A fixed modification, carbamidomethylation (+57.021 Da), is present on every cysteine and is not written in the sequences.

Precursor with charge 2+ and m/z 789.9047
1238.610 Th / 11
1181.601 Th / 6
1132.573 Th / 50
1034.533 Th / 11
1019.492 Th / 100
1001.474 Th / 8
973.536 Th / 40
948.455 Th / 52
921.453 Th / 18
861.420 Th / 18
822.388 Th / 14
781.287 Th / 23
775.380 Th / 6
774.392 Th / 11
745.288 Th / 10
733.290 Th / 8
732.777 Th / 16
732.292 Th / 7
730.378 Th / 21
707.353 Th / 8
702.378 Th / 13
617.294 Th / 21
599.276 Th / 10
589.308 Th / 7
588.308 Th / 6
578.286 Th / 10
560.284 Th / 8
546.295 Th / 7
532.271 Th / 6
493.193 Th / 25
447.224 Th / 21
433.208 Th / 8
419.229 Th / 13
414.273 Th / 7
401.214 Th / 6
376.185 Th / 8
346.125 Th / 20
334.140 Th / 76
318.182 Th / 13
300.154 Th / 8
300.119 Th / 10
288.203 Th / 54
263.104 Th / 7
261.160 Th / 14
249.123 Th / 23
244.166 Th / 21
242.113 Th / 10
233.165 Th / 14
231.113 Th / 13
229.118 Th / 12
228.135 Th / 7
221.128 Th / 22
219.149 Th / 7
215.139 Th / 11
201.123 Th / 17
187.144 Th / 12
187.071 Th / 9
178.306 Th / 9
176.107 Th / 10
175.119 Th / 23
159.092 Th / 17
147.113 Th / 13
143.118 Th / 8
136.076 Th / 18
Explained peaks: 175.119 y1; 288.203 y2; 588.308 y5; 774.392 y6; 861.420 y7; 948.455 y8; 1019.492 y9; 1132.573 y10; 187.071 b2; 334.140 b3; 447.224 b4; 1001.474 y9-H2O; 419.229 a4; 201.123 internal DI-CO; 229.118 internal DI; 233.165 internal FL-CO; 261.160 internal FL; 263.104 internal DF; 376.185 internal DFL; 159.092 Imm-W
Top candidate: ADFLIASSWANDIR
Probability: 90%
Also possible: none close
Modified residues: none
Elemental formula: C71H107N19O22
Precursor error: +7.0 ppm
Share of listed intensity explained: 49%
Precursor neutral mass: 1577.795 Da

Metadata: Experimental condition: organism: Dichocoenia stokesii; material: coral nubbin (tissue with skeleton). Peptides were produced with trypsin as the protease. The mass spectrometer used for acquisition was Orbitrap Fusion Lumos.